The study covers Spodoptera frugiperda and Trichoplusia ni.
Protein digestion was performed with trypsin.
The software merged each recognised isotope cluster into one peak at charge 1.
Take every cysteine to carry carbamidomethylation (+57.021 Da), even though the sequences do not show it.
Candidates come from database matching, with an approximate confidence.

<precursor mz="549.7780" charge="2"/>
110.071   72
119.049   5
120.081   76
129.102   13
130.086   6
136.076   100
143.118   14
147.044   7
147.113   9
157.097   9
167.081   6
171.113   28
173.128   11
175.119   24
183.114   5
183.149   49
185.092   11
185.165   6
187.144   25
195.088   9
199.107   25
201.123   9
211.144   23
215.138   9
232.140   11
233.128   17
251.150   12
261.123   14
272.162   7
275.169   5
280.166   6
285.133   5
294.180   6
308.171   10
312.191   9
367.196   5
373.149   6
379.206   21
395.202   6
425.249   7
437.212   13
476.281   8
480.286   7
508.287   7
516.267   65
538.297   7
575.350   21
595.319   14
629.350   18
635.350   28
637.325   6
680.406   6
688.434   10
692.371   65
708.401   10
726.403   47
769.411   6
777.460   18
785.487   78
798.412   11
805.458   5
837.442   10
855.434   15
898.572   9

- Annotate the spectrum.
  H immonium (110.07) | F immonium (120.08) | y1 (175.12) | y2 (232.14) | b3 (373.15) | y3 (379.21) | y4 (516.27) | y5 (629.35) | y6 (726.40)

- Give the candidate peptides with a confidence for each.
  - (pyro)-QNFPIHFGR - 99%

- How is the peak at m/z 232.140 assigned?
  At m/z 232.140 the ion is y2, which denotes the last 2 residues (GR), charge 1+.

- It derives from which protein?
  CWF19-like protein 1 (LOC118266461, A0A2H1WV96, Spodoptera frugiperda), residues 473 to 481.

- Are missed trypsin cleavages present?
  Zero.

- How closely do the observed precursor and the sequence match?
  The computed m/z is 549.7776; the error is therefore +0.7 ppm.